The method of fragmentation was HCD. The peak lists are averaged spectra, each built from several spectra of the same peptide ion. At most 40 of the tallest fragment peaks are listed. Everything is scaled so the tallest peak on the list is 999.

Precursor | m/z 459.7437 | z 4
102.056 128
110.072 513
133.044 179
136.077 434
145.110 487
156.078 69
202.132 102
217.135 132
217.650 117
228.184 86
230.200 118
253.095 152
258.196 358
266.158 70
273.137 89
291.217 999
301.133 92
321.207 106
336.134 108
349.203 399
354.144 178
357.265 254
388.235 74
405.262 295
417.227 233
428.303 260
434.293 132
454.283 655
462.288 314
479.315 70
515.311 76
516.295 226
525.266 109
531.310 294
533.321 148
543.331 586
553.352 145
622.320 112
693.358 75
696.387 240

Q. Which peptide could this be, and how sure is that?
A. {"(itraq4)-LVADPFTDHYQNK(itraq4)": "99%"}

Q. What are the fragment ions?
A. y(1) +K(itraq4) = 291.217, y(2) +N = 405.262, y(3) +Q = 533.321, y(4) +Y = 696.387, y(5) 2+ +H = 417.227, y(7) 2+ +TD = 525.266, b(1) +(itraq4)-L = 258.196, b(2) +V = 357.265, b(3) +A = 428.303, b(4) +D = 543.331, y(2)-NH3 = 388.235, y(3)-H2O = 515.311, y(3)-NH3 = 516.295, a(1) = 230.200, int DH = 253.095, int HY-CO = 273.137, int HY = 301.133, int TDH-H2O = 336.134, int TDH = 354.144, immonium H = 110.072, immonium Y = 136.077, tag ion = 145.110

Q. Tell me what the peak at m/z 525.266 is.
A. m/z 525.266 corresponds to y(7) 2+, i.e. the last 7 residues (TDHYQNK), charge 2+.

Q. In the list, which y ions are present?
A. y1, y2, y3, y4, y5 and y7.

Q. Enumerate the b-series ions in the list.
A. b1, b2, b3 and b4.